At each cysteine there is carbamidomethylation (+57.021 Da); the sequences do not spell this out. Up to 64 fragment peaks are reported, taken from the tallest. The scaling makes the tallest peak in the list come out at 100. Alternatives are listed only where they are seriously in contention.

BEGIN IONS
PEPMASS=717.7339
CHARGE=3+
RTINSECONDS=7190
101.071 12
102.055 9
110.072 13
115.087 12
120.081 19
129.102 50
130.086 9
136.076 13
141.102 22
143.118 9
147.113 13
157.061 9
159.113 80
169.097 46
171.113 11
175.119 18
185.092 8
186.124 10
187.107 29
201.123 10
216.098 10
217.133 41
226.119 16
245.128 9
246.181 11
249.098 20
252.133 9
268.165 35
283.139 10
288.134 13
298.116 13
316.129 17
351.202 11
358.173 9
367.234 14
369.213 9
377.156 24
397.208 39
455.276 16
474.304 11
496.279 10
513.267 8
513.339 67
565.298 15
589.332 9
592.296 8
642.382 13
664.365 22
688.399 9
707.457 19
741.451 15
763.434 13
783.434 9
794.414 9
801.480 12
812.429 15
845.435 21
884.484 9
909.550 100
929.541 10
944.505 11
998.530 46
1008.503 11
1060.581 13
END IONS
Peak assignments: 909.550 y9, 159.113 a2, 513.339 y5, 129.102 y1-H2O, 169.097 b2-H2O, 998.530 b10, 217.133 internal PF-CO, 397.208 internal PAVE, 268.165 internal PAV, 187.107 b2, 120.081 imm(F), 226.119 b3-H2O, 455.276 y9^2, 565.298 internal PAVEPA, 741.451 y7, 367.234 internal PAVV, 642.382 y6, 147.113 y1, 246.181 y2, 944.505 b19-H2O^2, 171.113 internal AV, 216.098 internal TN, 201.123 internal SL, 884.484 b9, 358.173 b4, 102.055 imm(E), 130.086 y1-NH3, 143.118 internal AV-CO, 783.434 b8, 245.128 internal PF, 185.092 internal PS, 513.267 internal PSLTN
Possible identities:
1. SVGNKPSLTNPFPAVEPAVVK, 99%
Molecular formula: C98H159N25O29 | Theoretical neutral mass: 2150.1736 Da | From protein: Nuclear pore membrane glycoprotein 210 (NUP210, Q8TEM1) | Protein positions: 723-743 | Measured neutral mass: 2150.180 Da

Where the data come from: The sample was obtained from Homo sapiens. Conditions of this sample: material: peripheral blood mononuclear cells; treatment: inflammatory stimulation plus dexamethasone; extract: nuclear proteins; method: Q Exactive LC-MS/MS. For these spectra the fragmentation method was HCD.